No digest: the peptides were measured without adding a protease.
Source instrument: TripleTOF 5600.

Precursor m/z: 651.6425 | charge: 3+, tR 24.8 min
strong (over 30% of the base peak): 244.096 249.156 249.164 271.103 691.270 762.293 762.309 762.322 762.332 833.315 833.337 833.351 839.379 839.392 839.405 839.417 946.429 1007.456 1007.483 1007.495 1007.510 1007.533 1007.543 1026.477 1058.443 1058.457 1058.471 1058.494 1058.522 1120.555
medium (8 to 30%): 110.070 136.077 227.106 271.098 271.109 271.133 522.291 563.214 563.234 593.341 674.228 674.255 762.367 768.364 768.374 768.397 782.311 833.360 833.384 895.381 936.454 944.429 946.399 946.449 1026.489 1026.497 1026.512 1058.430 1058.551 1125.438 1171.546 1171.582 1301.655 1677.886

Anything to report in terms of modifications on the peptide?
None.

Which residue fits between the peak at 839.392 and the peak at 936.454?
Gap: 97.062 | Match: proline (P) | Residue mass: 97.053

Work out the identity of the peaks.
immonium H = 110.070, immonium Y = 136.077, y2 = 271.103, int(PPEVV) = 522.291, y4 = 563.214, b6 = 593.341, y5-NH3 = 674.255, y5 = 691.270, y6 = 762.309, y7 = 833.337, b8 = 839.392, b9 = 936.454, y8 = 946.429, b10 = 1007.483, b11 = 1120.555

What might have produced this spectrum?
APPEVVMDPALAAQYEHD
Assignment confidence: very strong
Not ruled out: none

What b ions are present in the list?
b6, b8, b9, b10 and b11.

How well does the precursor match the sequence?
We calculate m/z 651.6401, so the error is +3.6 ppm.